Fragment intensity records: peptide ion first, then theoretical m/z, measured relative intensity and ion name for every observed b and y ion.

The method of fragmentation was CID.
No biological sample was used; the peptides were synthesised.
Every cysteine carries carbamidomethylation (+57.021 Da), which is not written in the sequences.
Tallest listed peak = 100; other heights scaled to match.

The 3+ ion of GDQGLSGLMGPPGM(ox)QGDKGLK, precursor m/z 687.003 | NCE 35
956.95, 2 b20++
943.98, 5 y19++
916.42, 8 b10+
900.41, 1 b19++
892.46, 2 y8+
879.95, 52 y18++
871.90, 3 b18++
859.40, 9 b9+
851.44, 17 y17++
794.89, 100 y16++
751.38, 49 y15++
745.42, 2 y7+
728.36, 4 b8+
722.87, 6 y14++
666.33, 23 y13++
617.36, 1 y6+
615.27, 3 b7+
600.81, 45 y12++
572.29, 14 y11++
558.25, 7 b6+
523.77, 3 y10++
471.22, 8 b5+
445.31, 2 y4+
358.14, 1 b4+
301.11, 2 b3+

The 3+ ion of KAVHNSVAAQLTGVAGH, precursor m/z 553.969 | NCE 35
1006.54, 5 b10+
924.49, 8 y10+
878.48, 7 b9+
853.45, 8 y9+
807.45, 11 b8+
782.42, 12 y8+
766.40, 27 y16++
752.92, 25 b16++
736.41, 10 b7+
724.40, 12 b15++
688.89, 21 b14++
654.36, 36 y7+
639.35, 8 b13++
637.34, 4 b6+
612.82, 5 y13++
610.84, 85 b12++
560.32, 8 b11++
541.27, 76 y6+
512.28, 8 y11++
503.78, 100 b10++
462.75, 4 y10++
440.23, 65 y5+
439.75, 23 b9++
436.27, 4 b4+
427.23, 6 y9++
404.23, 13 b8++
391.71, 7 y8++
383.20, 17 y4+
368.71, 13 b7++
327.68, 5 y7++
319.17, 5 b6++
299.21, 4 b3+
284.14, 8 y3+
275.66, 1 b5++
271.14, 4 y6++
213.10, 5 y2+
200.14, 1 b2+
156.08, 5 y1+

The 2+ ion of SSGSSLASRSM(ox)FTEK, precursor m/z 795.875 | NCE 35
1444.64, 100 b14+
1315.59, 50 b13+
1214.55, 50 b12+
1072.51, 100 y9+
1001.47, 100 y8+
833.41, 100 b9+
758.34, 50 y6+
752.36, 100 y14++
708.84, 100 y13++
680.33, 100 y12++
677.31, 50 b8+
593.30, 50 y10++
524.27, 50 y4+
377.20, 50 y3+

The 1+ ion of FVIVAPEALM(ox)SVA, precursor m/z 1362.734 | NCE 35
1273.69, 100 b12+
1174.62, 26 b11+
1116.60, 5 y11+
1087.59, 26 b10+
1003.51, 3 y10+
940.55, 12 b9+
904.44, 14 y9+
833.41, 28 y8+
827.47, 6 b8+
756.43, 2 b7+
627.39, 4 b6+

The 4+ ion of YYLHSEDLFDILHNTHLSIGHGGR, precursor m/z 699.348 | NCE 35
1509.73, 4 b12+
1396.64, 7 b11+
1285.65, 2 y12+
1283.56, 15 b10+
1234.63, 1 y22++
1185.08, 2 b20++
1178.08, 1 y21++
1168.53, 2 b9+
1148.59, 4 y11+
1109.55, 12 y20++
1100.03, 5 b18++
1066.04, 2 y19++
1056.51, 4 b17++
1034.55, 6 y10+
1021.46, 12 b8+
1001.52, 10 y18++
999.97, 32 b16++
944.00, 3 y17++
933.50, 6 y9+
931.44, 17 b15++
908.38, 12 b7+
887.46, 20 y16++
880.92, 10 b14++
877.77, 7 y23+++
874.09, 3 b23+++
855.08, 5 b22+++
836.08, 8 b21+++
823.90, 78 b13++
813.93, 19 y15++
796.44, 14 y8+
793.35, 5 b6+
790.39, 15 b20+++
785.72, 100 y21+++
771.38, 6 b19+++
756.41, 16 y14++
755.37, 5 b12++
740.04, 60 y20+++
733.69, 32 b18+++
711.03, 2 y19+++
704.68, 8 b17+++
683.36, 49 y7+
668.01, 20 y18+++
666.98, 21 b16+++
664.31, 10 b5+
643.33, 88 y12++
642.28, 22 b10++
629.67, 22 y17+++
621.30, 4 b15+++
596.33, 26 y6+
591.98, 10 y16+++
587.61, 4 b14+++
584.77, 6 b9++
577.28, 12 b4+
574.80, 14 y11++
549.60, 6 b13+++
542.95, 10 y15+++
517.78, 5 y10++
511.23, 14 b8++
504.61, 23 y14+++
483.24, 41 y5+
467.25, 10 y9++
454.69, 7 b7++
440.22, 6 b3+
429.22, 9 y12+++
426.22, 21 y4+
398.72, 8 y8++
383.54, 2 y11+++
345.52, 3 y10+++
342.18, 5 y7++
327.13, 15 b2+
298.67, 27 y6++
289.16, 6 y3+
242.12, 2 y5++
228.46, 2 y7+++
213.61, 2 y4++

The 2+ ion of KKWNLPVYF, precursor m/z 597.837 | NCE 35
1066.57, 6 y8+
1029.59, 14 b8+
938.48, 10 y7+
866.52, 80 b7+
767.46, 4 b6+
752.40, 3 y6+
670.40, 62 b5+
638.35, 8 y5+
557.32, 8 b4+
533.79, 5 y8++
525.27, 65 y4+
515.30, 100 b8++
443.28, 7 b3+
433.77, 5 b7++
428.22, 2 y3+
329.15, 68 y2+
279.16, 1 b4++
257.20, 5 b2+

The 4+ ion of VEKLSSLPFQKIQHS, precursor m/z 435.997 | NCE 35
757.45, 8 b7+
740.40, 2 y6+
692.88, 2 y12++
644.36, 8 b6+
636.34, 3 y11++
629.36, 1 b11++
612.35, 3 y5+
592.82, 5 y10++
557.33, 2 b5+
549.31, 6 y9++
547.97, 41 y14+++
545.98, 6 b14+++
504.96, 19 y13+++
501.29, 3 b9++
500.29, 1 b13+++
492.77, 100 y8++
484.25, 21 y4+
470.30, 2 b4+
444.24, 3 y7++
427.75, 20 b8++
424.56, 2 y11+++
419.91, 1 b11+++
379.23, 12 b7++
371.17, 3 y3+
370.71, 10 y6++
357.21, 2 b3+
328.85, 62 y8+++
322.68, 8 b6++
243.11, 2 y2+
229.12, 3 b2+

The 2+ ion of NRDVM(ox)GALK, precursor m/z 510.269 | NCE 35
873.42, 60 b8+
760.34, 44 b7+
749.39, 7 y7+
689.30, 6 b6+
634.36, 15 y6+
632.28, 10 b5+
535.29, 4 y5+
485.25, 8 b4+
453.25, 3 y8++
437.22, 5 b8++
388.26, 10 y4+
386.18, 18 b3+
380.67, 12 b7++
375.20, 100 y7++
345.16, 5 b6++
331.23, 3 y3+
271.15, 4 b2+
260.20, 11 y2+
243.13, 7 b4++
147.11, 6 y1+

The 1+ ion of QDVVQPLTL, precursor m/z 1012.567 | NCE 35
881.47, 100 b8+
780.43, 51 b7+
769.48, 4 y7+
670.41, 10 y6+
667.34, 5 b6+
571.34, 41 y5+
570.29, 96 b5+
443.29, 88 y4+
442.23, 19 b4+
346.23, 1 y3+
343.16, 18 b3+

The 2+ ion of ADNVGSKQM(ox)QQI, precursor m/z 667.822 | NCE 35
1075.48, 26 b10+
1034.53, 6 y9+
947.43, 17 b9+
935.46, 70 y8+
878.44, 16 y7+
800.39, 8 b8+
791.41, 17 y6+
672.33, 2 b7+
632.30, 1 y11++
602.27, 100 b11++
574.79, 19 y10++
544.24, 9 b6+
538.25, 5 b10++
535.25, 11 y4+
517.77, 7 y9++
457.20, 7 b5+
400.70, 2 b8++
400.18, 22 b4+
388.22, 5 y3+
336.67, 7 b7++
301.11, 11 b3+
260.16, 7 y2+

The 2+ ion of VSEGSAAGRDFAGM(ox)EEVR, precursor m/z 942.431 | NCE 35
1709.74, 13 b17+
1610.68, 29 b16+
1481.63, 12 b15+
1353.62, 3 y12+
1352.59, 3 b14+
1282.58, 2 y11+
1205.55, 10 b13+
1148.53, 17 b12+
1077.50, 5 b11+
1069.46, 12 y9+
954.43, 40 y8+
930.43, 100 b10+
892.90, 12 y17++
855.38, 5 b17++
849.38, 7 y16++
815.40, 15 b9+
807.37, 5 y7+
805.84, 3 b16++
784.86, 95 y15++
756.35, 6 y14++
736.33, 10 y6+
712.83, 4 y13++
679.31, 3 y5+
677.31, 3 y12++
659.30, 4 b8+
641.80, 3 y11++
613.29, 2 y10++
603.28, 2 b13++
602.28, 1 b7+
574.77, 1 b12++
539.25, 4 b11++
532.27, 3 y4+
531.24, 3 b6+
465.72, 3 b10++
460.20, 2 b5+
403.23, 13 y3+
373.17, 2 b4+
274.19, 16 y2+